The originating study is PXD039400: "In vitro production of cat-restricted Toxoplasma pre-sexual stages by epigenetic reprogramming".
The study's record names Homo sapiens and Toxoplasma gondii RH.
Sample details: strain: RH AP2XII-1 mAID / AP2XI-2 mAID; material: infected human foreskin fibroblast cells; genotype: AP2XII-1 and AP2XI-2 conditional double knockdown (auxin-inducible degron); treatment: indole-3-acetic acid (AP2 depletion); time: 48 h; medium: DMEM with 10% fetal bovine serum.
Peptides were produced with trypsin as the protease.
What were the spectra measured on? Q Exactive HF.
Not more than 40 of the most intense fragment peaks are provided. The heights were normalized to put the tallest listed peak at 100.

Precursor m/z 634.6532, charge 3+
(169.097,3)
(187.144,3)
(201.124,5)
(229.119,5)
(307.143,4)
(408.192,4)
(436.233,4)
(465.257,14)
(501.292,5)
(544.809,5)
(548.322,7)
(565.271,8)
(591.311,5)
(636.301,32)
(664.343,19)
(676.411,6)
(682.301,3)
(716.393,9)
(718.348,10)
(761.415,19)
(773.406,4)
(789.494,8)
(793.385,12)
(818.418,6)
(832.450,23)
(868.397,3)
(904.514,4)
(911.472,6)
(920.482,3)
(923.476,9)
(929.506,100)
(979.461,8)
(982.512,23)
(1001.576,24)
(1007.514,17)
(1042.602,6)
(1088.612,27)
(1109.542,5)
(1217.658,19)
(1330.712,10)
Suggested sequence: KLPQTPEEWEVEFNR [0.90]
Modifications: none | Calculated mass: 1900.9319 Da | Error: +3.1 ppm | Precursor neutral mass: 1900.938 Da | Order taken from the database: K1-E8, F13-R15
Peak assignments: y3 = 436.233; y4 = 565.271; y5 = 664.343; y6 = 793.385; b8 = 923.476; y7 = 979.461; b9 = 1109.542
Another precursor seems to contribute: STPAITLESPDIKYPLR, charge 3, m/z 634.35; its peaks: y4 = 548.322; y5 = 676.411; y6 = 789.494; y8 = 1001.576; y9 = 1088.612